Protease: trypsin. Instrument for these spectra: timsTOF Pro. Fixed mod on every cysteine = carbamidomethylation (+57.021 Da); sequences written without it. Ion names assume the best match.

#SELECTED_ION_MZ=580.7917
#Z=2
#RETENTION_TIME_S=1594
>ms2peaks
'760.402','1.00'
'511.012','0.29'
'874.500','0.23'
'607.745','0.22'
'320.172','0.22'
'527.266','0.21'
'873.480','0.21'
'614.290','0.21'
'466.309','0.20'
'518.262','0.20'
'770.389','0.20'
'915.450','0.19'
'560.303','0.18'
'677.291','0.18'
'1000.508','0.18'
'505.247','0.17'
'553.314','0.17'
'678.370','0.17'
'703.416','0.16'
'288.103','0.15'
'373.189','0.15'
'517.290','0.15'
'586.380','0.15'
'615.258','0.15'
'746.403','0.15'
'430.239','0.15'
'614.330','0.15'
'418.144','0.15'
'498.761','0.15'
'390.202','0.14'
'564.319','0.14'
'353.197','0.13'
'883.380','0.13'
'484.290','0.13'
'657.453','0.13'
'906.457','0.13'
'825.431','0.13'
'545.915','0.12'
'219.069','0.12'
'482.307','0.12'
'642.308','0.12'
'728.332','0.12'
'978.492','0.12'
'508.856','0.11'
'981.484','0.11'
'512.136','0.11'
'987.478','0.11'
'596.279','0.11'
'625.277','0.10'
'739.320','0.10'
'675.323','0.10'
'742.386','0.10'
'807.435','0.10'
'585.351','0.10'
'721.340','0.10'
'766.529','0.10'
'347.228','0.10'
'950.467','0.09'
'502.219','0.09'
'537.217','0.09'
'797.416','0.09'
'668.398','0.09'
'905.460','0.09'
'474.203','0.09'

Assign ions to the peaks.
288.10	b2
347.23	y3
373.19	a3
390.20	internal IFE
484.29	y4
677.29	b5
742.39	y6-H2O
760.40	y6
873.48	y7
883.38	b7-H2O

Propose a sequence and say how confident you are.
(+42.01)-MNIFEHSIK
Confidence: high

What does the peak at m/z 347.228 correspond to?
At m/z 347.228: y3, corresponding to the last 3 residues (SIK), charge 1+.